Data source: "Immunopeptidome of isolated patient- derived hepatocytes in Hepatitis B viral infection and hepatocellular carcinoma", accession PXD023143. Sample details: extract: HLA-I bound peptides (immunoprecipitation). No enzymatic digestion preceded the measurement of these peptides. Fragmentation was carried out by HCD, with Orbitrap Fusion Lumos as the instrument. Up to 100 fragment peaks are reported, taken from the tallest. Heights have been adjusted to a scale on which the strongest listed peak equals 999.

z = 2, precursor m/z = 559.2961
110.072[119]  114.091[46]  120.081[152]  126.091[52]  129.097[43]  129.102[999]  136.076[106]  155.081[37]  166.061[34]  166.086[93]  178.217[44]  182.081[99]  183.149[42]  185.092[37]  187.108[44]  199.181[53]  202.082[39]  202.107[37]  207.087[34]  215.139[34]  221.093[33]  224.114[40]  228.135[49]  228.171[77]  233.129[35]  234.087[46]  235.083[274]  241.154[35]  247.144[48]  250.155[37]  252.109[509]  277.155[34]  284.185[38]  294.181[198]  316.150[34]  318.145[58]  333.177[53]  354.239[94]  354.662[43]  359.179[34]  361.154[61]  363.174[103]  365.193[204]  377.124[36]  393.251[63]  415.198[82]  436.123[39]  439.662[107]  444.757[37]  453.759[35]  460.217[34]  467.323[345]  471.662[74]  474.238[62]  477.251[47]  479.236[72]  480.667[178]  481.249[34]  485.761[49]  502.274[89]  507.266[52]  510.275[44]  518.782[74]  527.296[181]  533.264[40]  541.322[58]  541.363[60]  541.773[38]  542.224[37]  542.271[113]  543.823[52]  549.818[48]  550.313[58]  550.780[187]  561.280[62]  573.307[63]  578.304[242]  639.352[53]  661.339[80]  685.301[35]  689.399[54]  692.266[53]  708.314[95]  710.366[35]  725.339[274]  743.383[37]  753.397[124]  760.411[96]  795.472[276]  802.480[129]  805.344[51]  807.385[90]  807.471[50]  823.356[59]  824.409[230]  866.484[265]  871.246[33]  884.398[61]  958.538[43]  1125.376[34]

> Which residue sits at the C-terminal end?
F = phenylalanine.

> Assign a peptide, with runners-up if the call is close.
NHINVM(+15.99)VKF [99%]

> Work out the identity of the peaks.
{"166.086": "y(1)", "294.181": "y(2)", "393.251": "y(3)", "639.352": "y(5)", "753.397": "y(6)", "866.484": "y(7)", "502.274": "y(8) 2+", "252.109": "b(2)", "365.193": "b(3)", "479.236": "b(4)", "578.304": "b(5)", "725.339": "b(6)", "363.174": "b(6) 2+", "824.409": "b(7)", "277.155": "y(2)-NH3", "689.399": "y(6)-CH4SO", "802.480": "y(7)-CH4SO", "235.083": "b(2)-NH3", "561.280": "b(5)-NH3", "661.339": "b(6)-CH4SO", "708.314": "b(6)-NH3", "354.662": "b(6)-NH3 2+", "760.411": "b(7)-CH4SO", "807.385": "b(7)-NH3", "224.114": "a(2)", "550.313": "a(5)", "527.296": "precursor-CH4SO 2+", "550.780": "precursor-NH3 2+", "361.154": "int(NVM(+15.99))", "474.238": "int(INVM(+15.99))", "110.072": "imm. H", "120.081": "imm. F"}

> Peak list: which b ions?
b2, b3, b4, b5, b6 and b7.

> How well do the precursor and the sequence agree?
Referenced to the computed m/z of 559.2948, the error is +2.4 ppm.